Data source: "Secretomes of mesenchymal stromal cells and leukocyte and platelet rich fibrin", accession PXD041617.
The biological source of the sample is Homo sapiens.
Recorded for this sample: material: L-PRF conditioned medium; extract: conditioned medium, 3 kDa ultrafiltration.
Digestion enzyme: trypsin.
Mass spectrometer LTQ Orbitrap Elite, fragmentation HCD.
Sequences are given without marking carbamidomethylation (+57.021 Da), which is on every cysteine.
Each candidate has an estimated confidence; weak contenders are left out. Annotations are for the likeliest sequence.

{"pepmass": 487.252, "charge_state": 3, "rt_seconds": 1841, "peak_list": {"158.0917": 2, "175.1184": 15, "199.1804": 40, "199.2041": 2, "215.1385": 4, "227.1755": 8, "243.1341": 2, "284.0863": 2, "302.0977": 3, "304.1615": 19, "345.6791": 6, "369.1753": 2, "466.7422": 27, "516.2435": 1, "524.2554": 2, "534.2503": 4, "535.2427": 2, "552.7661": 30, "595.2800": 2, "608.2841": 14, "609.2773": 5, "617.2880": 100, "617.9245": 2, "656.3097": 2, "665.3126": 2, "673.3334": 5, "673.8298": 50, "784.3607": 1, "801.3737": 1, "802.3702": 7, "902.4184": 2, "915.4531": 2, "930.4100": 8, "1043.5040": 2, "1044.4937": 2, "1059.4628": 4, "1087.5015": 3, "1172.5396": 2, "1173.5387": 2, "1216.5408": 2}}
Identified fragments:
ion	m/z
y1	175.1184
y2	304.1615
y4	534.2503
y5^2	345.6791
y7^2	466.7422
y8^2	524.2554
y9^2	552.7661
y10^2	617.2880
y11^2	673.8298
b2	227.1755
y1-NH3	158.0917
y4-H2O	516.2435
y6-NH3	802.3702
y7-NH3	915.4531
y9-NH3	1087.5015
y10-NH3	1216.5408
y10-H2O^2	608.2841
y11-NH3^2	665.3126
a2	199.1804
int(IE-CO)	215.1385
int(IE)	243.1341
int(EGD-H2O)	284.0863
int(EGD)	302.0977
Top candidate: IIEGDLERTEER
Est. probability: 99%
Intensity explained: 89%
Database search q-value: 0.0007
Termini: one end was not made by the enzyme
Residues whose order the peaks leave open: L6-E7, T9-E10